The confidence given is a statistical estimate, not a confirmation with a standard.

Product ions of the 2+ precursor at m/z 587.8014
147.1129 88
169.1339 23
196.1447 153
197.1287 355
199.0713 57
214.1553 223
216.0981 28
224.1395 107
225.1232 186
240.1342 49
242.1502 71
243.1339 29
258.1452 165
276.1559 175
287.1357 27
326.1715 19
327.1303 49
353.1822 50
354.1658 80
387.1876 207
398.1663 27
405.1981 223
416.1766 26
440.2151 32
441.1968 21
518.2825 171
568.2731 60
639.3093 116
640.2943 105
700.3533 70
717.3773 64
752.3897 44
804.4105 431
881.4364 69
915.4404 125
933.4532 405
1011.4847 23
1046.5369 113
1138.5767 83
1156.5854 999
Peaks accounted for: 147.11 = y1, 276.16 = y2, 405.20 = y3, 518.28 = y4, 717.38 = y6, 804.41 = y7, 933.45 = y8, 1046.54 = y9, 242.15 = b2, 258.15 = y2-H2O, 387.19 = y3-H2O, 700.35 = y6-NH3, 915.44 = y8-H2O, 224.14 = b2-H2O, 225.12 = b2-NH3, 353.18 = b3-H2O, 354.17 = b3-NH3, 440.22 = b4-H2O, 441.20 = b4-NH3, 568.27 = b5-H2O, 639.31 = b6-H2O, 640.29 = b6-NH3, 752.39 = b7-H2O, 881.44 = b8-H2O, 214.16 = a2, 216.10 = SQ internal, 243.13 = LE internal, 287.14 = SQA internal, 416.18 = ESQA internal
Candidate peptides:
* QLESQALEEK, 0.99
Mods: none
Elemental formula: C49H83N13O20
Monoisotopic mass: 1173.5877 Da
Explained intensity: 66%
Backbone bonds with an ion: 8 of 9
Source protein: Methionine aminopeptidase 2 (Metap2, O08663)

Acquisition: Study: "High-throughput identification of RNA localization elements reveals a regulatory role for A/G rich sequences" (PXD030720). Species of origin: Mus musculus. Sample details: material: RNA pull-down eluate from differentiated neuronal cell lysate; extract: desthiobiotinylated RNA affinity purification. Proteolysis was carried out with trypsin. Spectrometer: Q Exactive HF. The peak lists were processed by MaxQuant, which moves fragments of known charge to their 1+ m/z.